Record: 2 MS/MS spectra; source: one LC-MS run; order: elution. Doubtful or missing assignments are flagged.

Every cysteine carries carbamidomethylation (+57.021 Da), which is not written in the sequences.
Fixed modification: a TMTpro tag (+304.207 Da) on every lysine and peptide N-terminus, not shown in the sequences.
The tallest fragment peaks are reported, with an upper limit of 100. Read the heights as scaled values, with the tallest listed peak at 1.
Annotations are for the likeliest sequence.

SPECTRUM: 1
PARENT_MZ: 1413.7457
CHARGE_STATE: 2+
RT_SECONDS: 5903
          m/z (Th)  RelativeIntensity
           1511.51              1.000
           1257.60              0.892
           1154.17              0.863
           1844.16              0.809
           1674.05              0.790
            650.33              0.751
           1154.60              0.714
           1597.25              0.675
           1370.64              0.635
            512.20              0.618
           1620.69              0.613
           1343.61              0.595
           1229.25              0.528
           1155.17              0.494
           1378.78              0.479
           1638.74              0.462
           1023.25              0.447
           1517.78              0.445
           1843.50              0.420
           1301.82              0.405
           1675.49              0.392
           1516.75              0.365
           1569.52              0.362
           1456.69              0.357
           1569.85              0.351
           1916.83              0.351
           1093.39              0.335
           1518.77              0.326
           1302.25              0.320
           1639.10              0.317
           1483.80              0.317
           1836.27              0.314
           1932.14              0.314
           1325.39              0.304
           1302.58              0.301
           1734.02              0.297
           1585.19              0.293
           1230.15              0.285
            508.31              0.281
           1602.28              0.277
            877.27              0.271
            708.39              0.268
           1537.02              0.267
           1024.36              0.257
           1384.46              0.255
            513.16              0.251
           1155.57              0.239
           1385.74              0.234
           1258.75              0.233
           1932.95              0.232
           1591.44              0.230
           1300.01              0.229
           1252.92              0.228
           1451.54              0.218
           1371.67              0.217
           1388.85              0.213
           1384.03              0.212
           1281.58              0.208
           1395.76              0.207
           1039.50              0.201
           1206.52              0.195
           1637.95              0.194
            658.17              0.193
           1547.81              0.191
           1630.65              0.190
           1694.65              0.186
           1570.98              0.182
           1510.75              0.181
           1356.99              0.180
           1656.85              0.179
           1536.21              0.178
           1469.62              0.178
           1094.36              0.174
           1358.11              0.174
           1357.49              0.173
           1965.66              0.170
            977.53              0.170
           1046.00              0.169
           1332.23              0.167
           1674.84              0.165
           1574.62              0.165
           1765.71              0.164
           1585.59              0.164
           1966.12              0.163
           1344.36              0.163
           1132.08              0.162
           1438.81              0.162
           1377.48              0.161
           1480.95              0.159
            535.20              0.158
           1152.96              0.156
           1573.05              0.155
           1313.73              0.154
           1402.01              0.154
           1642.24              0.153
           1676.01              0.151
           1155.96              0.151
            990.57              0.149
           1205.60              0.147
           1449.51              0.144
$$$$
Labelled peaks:
m/z 508.31: y2
m/z 535.20: b2
m/z 650.33: b3
m/z 708.39: y4
m/z 1039.50: y7
m/z 1093.39: b7
m/z 1094.36: b7+i
m/z 1206.52: b8
m/z 1257.60: y9
m/z 1258.75: y9+i
m/z 1343.61: b9
m/z 1370.64: y10
m/z 1371.67: y10+i
m/z 1456.69: b10
m/z 1483.80: y11
m/z 1569.85: b11
m/z 1570.98: b11+i
m/z 1620.69: y12
m/z 1656.85: b12
m/z 1734.02: y13
m/z 1916.83: b14
Candidate sequences:
  MVN[+0.9840]GQEELHIISMETTSIGK	probable, 95%

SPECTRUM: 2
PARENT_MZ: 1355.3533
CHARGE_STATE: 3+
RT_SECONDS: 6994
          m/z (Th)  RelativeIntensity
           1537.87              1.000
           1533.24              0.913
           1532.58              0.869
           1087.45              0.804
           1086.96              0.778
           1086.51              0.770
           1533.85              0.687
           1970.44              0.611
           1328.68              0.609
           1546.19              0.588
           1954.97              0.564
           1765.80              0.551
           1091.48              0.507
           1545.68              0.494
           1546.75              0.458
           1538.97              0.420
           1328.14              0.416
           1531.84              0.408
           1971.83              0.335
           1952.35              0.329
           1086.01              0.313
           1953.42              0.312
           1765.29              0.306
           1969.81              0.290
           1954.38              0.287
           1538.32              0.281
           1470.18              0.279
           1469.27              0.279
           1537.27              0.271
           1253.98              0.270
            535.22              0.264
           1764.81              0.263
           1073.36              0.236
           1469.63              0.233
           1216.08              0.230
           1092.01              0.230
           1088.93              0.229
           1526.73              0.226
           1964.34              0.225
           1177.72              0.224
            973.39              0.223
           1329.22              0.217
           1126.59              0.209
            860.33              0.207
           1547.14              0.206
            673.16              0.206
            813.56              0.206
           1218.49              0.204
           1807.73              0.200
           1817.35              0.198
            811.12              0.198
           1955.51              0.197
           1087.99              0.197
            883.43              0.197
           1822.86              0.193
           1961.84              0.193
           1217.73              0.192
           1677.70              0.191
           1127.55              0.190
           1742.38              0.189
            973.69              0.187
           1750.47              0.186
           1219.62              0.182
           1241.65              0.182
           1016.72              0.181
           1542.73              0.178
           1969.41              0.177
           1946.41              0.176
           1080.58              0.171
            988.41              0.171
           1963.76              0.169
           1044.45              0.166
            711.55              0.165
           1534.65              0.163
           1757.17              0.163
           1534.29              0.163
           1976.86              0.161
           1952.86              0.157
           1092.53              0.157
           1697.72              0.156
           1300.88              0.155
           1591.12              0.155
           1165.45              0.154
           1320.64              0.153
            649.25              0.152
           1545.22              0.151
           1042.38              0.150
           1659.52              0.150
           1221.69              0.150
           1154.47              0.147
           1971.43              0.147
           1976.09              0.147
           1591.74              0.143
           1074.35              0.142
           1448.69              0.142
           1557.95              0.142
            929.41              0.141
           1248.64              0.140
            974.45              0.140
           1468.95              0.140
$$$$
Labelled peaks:
m/z 535.22: b2
m/z 649.25: b3
m/z 711.55: y3
m/z 883.43: y5
m/z 929.41: y13²⁺
m/z 1044.45: y15²⁺
m/z 1126.59: y7
m/z 1216.08: y18²⁺
m/z 1241.65: y8
m/z 1448.69: y22²⁺
m/z 1470.18: b23²⁺
m/z 1526.73: b24²⁺
m/z 1546.19: y24²⁺
m/z 1591.12: b25²⁺
m/z 1677.70: b27²⁺
m/z 1697.72: y12
m/z 1765.80: y28²⁺
m/z 1807.73: b29²⁺
m/z 1822.86: y29²⁺
Candidate sequences:
  DDNPN[+0.9840]LPPLVRPEVDVMCTAFHDNEATFLK	uncertain, 40%
  DDNPNLPPLVRPEVDVMCTAFHDNEATFLK via the M+1 peak	outside chance, 15%
  DDN[+0.9840]PNLPPLVRPEVDVMCTAFHDNEATFLK	outside chance, 15%

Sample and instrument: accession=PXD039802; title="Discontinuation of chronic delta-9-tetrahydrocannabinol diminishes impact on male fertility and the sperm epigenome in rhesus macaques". The sample under study is from Macaca mulatta. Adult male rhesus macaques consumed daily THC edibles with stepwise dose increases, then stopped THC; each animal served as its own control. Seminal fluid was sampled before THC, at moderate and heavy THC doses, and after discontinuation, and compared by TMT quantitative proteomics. Seminal fluid proteins digested on S-Trap micro with trypsin, labelled with TMTpro 18-plex in two plexes with pooled references; 2D reversed-phase fractionation (20 fractions), 140-min LC, Orbitrap Fusion SPS-MS3. Experimental condition: run type: fraction series; material: seminal fluid; mixed conditions: pre-THC, moderate THC, heavy THC and post-discontinuation samples plus pooled reference. The digesting enzyme was trypsin. Instrument used: Orbitrap Fusion. Fragment tolerance: 0.5 m/z.